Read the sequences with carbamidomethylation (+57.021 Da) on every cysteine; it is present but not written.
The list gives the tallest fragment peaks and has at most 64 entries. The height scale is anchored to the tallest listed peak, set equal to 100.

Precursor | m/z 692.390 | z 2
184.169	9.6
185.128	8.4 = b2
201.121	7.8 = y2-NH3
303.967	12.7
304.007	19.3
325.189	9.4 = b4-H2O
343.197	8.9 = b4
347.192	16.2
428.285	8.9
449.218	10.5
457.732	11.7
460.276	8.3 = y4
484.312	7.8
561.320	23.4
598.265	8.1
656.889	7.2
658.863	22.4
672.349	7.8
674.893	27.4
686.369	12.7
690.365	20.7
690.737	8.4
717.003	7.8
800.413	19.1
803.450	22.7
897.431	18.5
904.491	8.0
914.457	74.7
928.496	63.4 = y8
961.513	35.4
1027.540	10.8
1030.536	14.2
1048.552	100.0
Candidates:
#1 LASALPELEEIAK (prob. 90%)
PTMs: none | Calculated monoisotopic mass: 1382.7657 Da | Matched intensity: 16% | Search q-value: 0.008 | Organism: Danio rerio | Precursor neutral mass: 1382.765 Da
Likely co-fragmented peptide: KLELSDNNISGTLETLAEK/3 at m/z 692.37, with y3 347.192, b4 484.312, b6 686.369, y6 690.365, b7 800.413, y7 803.450, b8 914.457, b9 1027.540, y10 1048.552

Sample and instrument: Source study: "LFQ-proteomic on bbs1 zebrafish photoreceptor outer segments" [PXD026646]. The origin of the sample is Danio rerio. Enzyme: trypsin. MS/MS on Q Exactive HF, fragmentation by HCD.